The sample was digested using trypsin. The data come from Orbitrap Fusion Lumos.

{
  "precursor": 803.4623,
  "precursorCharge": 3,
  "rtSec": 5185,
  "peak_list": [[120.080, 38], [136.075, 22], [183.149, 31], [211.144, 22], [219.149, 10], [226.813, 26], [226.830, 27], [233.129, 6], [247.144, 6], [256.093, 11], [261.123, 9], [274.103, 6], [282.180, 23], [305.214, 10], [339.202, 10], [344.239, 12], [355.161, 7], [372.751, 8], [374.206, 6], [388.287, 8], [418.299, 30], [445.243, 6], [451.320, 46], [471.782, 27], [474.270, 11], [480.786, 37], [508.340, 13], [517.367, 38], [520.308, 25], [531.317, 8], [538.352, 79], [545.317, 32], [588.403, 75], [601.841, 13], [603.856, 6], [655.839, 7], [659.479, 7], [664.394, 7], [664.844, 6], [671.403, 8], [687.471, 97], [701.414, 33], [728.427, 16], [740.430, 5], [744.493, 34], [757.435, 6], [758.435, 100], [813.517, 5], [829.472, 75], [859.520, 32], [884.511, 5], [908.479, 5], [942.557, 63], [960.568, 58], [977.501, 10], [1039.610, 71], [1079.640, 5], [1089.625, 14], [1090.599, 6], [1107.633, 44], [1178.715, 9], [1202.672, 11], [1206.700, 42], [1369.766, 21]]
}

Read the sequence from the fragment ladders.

Converting the precursor at m/z 803.4623 (3+) to neutral mass gives 2407.365 Da.

y ladder (C-terminus first), start = water + proton (19.018):
y1 451.320: +432.302 = K(+304.21)
y2 538.352: +87.032 = S
y3 701.414: +163.062 = Y
y4 758.435: +57.021 = G
y5 829.472: +71.037 = A
y6 942.557: +113.085 = L/I
y7 1039.610: +97.053 = P
y8 1202.672: +163.062 = Y
Step from the last y ion to MH+: 1205.70 = residues left unassigned

Stepping through the b ions from the N-terminus, beginning from a proton (1.007):
b1 418.299: +417.292 = L/I with the terminal +304.21
b2 517.367: +99.068 = V
b3 588.403: +71.036 = A
b4 687.471: +99.068 = V
b5 744.493: +57.022 = G
b6 859.520: +115.027 = possibly D
b7 960.568: +101.048 = T
b8 1107.633: +147.065 = F
b9 1206.700: +99.067 = V
b10 1369.766: +163.066 = Y

That gives [TMTpro]-LVAVG{115.027}TFVYPLAGYSK[TMTpro]; these steps do not settle the rest. Each L may be isoleucine.

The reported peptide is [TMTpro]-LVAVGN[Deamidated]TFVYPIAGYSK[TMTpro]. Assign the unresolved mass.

115.027: N[Deamidated], 115.027 by calculation
Its calculated mass is 2407.365 Da, and the precursor gives 2407.365.

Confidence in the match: very strong, 99%
Fragment ions: y4 at 758.435 | b4 at 687.471 | y2 at 538.352 | y5 at 829.472 | b3 at 588.403 | y7 at 1039.610 | y6 at 942.557 | b7 at 960.568 | y1 at 451.320 | b8 at 1107.633 | b9 at 1206.700 | b2 at 517.367 | imm F at 120.080 | b5 at 744.493 | y3 at 701.414 | b6 at 859.520 | internal PI-28 at 183.149 | b1 at 418.299 | y6^2+ at 471.782 | y7^2+ at 520.308 | internal PIA at 282.180 | internal PI at 211.144 | imm Y at 136.075 | b10 at 1369.766 | b8-18 at 1089.625 | y8^2+ at 601.841 | y8 at 1202.672 | internal GN[Deamidated]T-18 at 256.093 | internal PIAG at 339.202 | internal FV-28 at 219.149 | whole tag at 305.214 | a9 at 1178.715 | internal YP at 261.123 | a4 at 659.479 | internal YPIA at 445.243 | internal GN[Deamidated]T at 274.103 | internal FV at 247.144 | internal YP-28 at 233.129 | internal YPI at 374.206 | y4-18 at 740.430 | a8 at 1079.640